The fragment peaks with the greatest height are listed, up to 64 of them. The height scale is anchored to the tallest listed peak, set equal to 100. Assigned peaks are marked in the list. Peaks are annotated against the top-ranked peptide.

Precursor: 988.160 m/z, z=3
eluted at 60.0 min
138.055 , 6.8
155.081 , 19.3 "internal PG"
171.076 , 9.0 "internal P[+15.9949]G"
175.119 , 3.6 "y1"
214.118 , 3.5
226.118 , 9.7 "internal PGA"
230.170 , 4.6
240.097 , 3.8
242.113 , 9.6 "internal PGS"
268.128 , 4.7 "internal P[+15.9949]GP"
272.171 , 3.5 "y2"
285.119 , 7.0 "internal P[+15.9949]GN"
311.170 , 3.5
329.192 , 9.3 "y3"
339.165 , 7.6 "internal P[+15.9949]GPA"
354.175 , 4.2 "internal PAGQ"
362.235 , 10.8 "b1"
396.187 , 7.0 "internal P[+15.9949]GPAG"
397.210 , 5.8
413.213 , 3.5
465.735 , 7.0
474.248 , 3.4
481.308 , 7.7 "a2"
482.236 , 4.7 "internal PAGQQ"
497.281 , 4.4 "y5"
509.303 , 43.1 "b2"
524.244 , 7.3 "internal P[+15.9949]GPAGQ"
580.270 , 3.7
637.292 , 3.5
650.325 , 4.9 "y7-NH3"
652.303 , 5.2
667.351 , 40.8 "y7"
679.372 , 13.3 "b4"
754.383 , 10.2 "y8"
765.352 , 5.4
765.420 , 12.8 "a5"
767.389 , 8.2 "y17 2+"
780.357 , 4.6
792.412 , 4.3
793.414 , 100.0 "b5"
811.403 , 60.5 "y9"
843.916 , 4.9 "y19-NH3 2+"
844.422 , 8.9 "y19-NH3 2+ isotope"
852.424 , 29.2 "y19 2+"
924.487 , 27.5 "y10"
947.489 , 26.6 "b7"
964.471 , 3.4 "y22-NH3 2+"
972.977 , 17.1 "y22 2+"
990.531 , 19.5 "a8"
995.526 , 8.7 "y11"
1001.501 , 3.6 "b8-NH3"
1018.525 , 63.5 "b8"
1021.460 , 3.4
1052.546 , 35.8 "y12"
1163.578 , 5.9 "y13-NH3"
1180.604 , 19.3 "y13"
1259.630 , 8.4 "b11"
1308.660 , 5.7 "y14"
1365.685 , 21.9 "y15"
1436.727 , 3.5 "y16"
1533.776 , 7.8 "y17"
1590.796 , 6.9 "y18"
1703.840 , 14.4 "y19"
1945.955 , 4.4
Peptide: [+304.2071]-GFP[+15.9949]GNPGAPGSP[+15.9949]GPAGQQGAIGSP[+15.9949]GPAGPR
ID confidence: more likely than not
Competing matches: none
Observed mass: 2961.458 Da

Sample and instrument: The sample under study is from Homo sapiens. The digesting enzyme was trypsin. For these measurements the instrument was Orbitrap Exploris 480 and fragmentation was done by HCD.